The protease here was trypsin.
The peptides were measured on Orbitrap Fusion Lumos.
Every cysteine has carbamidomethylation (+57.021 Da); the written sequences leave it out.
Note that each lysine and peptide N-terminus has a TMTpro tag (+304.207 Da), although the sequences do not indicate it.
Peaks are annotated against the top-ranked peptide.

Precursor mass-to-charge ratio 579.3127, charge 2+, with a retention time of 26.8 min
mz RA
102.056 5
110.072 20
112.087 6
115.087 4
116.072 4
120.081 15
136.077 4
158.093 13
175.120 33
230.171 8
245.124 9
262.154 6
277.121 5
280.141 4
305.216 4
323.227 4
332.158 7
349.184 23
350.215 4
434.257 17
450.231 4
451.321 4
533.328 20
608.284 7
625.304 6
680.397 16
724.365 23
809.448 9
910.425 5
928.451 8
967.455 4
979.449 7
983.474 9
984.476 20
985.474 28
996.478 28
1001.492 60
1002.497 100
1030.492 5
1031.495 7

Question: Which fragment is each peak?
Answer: y_1 +R (175.12) | y_2 +S (262.15) | y_3 +S (349.18) | y_5 +FE (625.30) | y_6 +V (724.37) | b_1 +E (434.26) | b_2 +V (533.33) | b_3 +F (680.40) | b_4 +E (809.45) | y_1-NH3 (158.09) | y_2-NH3 (245.12) | y_3-NH3 (332.16) | E immonium (102.06) | R-NH3 immonium (112.09) | F immonium (120.08) | intact tag (305.22)

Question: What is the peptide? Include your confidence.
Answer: EVFESSR (0.99)